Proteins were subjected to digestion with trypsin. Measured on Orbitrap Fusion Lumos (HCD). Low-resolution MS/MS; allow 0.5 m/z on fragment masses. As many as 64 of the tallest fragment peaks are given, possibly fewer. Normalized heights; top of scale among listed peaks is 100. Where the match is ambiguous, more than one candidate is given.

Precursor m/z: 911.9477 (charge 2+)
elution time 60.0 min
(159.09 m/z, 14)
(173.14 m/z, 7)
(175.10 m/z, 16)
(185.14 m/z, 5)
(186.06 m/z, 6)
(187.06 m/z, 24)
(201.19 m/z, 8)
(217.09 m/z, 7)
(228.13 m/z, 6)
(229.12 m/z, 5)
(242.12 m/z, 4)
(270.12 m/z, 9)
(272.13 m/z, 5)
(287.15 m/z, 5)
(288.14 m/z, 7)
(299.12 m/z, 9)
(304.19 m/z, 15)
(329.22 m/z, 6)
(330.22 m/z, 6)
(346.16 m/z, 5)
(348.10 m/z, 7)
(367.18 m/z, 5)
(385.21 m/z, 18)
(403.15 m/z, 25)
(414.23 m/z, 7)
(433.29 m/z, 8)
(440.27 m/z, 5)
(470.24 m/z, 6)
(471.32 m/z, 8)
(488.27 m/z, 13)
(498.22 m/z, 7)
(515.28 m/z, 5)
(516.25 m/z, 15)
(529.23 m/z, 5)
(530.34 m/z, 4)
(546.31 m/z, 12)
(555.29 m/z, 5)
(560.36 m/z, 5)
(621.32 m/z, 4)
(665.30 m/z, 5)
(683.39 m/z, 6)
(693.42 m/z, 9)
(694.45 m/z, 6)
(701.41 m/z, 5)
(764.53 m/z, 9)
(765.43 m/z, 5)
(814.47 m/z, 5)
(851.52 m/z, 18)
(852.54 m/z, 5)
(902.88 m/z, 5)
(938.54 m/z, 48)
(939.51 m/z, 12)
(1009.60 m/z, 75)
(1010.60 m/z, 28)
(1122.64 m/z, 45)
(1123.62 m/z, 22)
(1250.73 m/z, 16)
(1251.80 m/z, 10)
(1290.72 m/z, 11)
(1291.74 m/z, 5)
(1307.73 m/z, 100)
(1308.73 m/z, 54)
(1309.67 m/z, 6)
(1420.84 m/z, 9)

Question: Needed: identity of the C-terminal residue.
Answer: R, arginine.

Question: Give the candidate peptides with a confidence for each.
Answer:
* GETDIGQLASSAFLEER (almost certain)

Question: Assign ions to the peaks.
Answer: a(2) 159.09; y(1) 175.10; b(2) 187.06; b(3)-H2O 270.12; y(2)-NH3 287.15; b(3) 288.14; y(2) 304.19; b(4)-H2O 385.21; b(4) 403.15; y(3) 433.29; a(5) 488.27; b(5)-H2O 498.22; b(5) 516.25; y(4)-NH3 529.23; y(4) 546.31; b(6)-H2O 555.29; b(7)-H2O 683.39; y(5) 693.42; b(7) 701.41; y(6) 764.53; y(6) 13C 765.43; b(8) 814.47; y(7) 851.52; y(7) 13C 852.54; y(8) 938.54; y(8) 13C 939.51; y(9) 1009.60; y(9) 13C 1010.60; y(10) 1122.64; y(10) 13C 1123.62; y(11) 1250.73; y(11) 13C 1251.80; y(12)-NH3 1290.72; y(12)-NH3 13C 1291.74; y(12) 1307.73; y(12) 13C 1308.73; y(13) 1420.84

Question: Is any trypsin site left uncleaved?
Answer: Count: 0.

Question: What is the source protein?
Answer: NAD-specific glutamate dehydrogenase (Tb09.160.4310, Q38EX6), residues 166 to 182.